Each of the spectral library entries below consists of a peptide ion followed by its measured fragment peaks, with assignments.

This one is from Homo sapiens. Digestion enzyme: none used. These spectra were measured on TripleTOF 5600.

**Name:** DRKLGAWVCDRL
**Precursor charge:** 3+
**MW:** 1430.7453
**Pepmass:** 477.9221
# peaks
(506.2410,999) "y4"
(605.3050,724) "y5"
(605.3170,690)
(400.2300,679) "b3"
(605.2900,561)
(506.2260,464)
(605.3310,461)
(799.4810,391)
(1431.8521,317)
(393.1620,315)
(613.3590,307)
(613.3830,304)
(393.1520,303)
(492.2180,283)
(791.3690,281)
(492.2340,235)
(791.3850,229) "y6"
(641.3830,227) "b6"
(288.2090,225)
(641.3600,213)
(159.0930,212) "imm(W)"
(613.4000,201)
(799.4630,179)
(827.4200,178)
(255.1030,169)
(898.5730,167)
(255.1150,167)
(791.4070,161)
(506.2150,142)
(414.2350,141) "b7²⁺"
(879.4300,138)
(827.4430,135) "b7"
(570.3360,131) "b5"
(288.1980,126) "y2"
(684.4240,115)
(439.5810,114) "y11³⁺"
(1430.4170,107)
(799.4470,107)
(827.4640,107)
(506.2720,98) "b9-H2O²⁺"
P(correct): 99%

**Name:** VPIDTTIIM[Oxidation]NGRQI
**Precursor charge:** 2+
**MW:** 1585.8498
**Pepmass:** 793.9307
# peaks
(1487.7620,999) "y13"
(1229.6190,943)
(1213.6820,870)
(326.1730,844) "internal PID"
(960.5330,817) "y8"
(1326.7350,784) "y12-CH4SO"
(997.4700,779)
(1277.6600,775) "y11"
(1169.5460,745)
(783.4370,744)
(197.1290,727) "b2"
(896.3990,668)
(923.3680,632)
(1095.5240,615)
(1797.8101,613)
(587.3170,581) "y5"
(399.2360,574) "y3-NH3"
(734.3520,570) "y6"
(623.3330,553)
(1326.7760,552)
(169.1330,540) "a2"
(1213.6560,537) "y11-CH4SO"
(1213.6660,537)
(482.2530,531)
(129.1030,518)
(1213.6230,517)
(896.5260,506)
(847.4300,499) "y7"
(409.2100,491)
(853.4420,490)
(847.4190,490)
(670.3570,476)
(385.2330,466)
(1507.8781,460)
(1587.7321,455)
(1390.7600,448) "y12"
(897.4300,443)
(1213.6479,430)
(728.3930,429) "b13²⁺"
(425.2200,429)
P(correct): 99%

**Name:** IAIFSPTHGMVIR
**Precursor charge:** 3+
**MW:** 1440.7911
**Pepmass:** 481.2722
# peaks
(1257.6801,999) "y11"
(910.4790,308) "y8"
(572.8020,227) "y10²⁺"
(664.8680,213) "y12²⁺"
(575.3310,194) "y5"
(499.2640,130) "y9²⁺"
(579.8650,124)
(1015.4630,114)
(185.1210,104)
(157.1320,93) "a2"
(712.4060,71) "y6"
(1144.5850,69) "y10"
(940.4290,65)
(813.4420,62) "y7"
(120.0800,58) "imm(F)"
(651.2680,58)
(1252.6300,57)
(518.3040,55) "y4"
(490.2480,54)
(857.3820,53)
(1843.8900,51)
(1825.8380,51)
(1239.6990,51)
(831.4270,50)
(1236.5850,48)
(298.2090,46) "b3"
(1029.5150,45)
(110.0720,45) "imm(H)"
(563.8030,45) "y10-H2O²⁺"
(1347.6379,44)
(1313.6190,44)
(419.9030,42)
(1106.6080,41)
(970.4540,39)
(259.1470,39)
(956.6310,39)
(950.4840,39)
(825.3420,37)
(848.3870,37)
(714.4790,36)
P(correct): 99%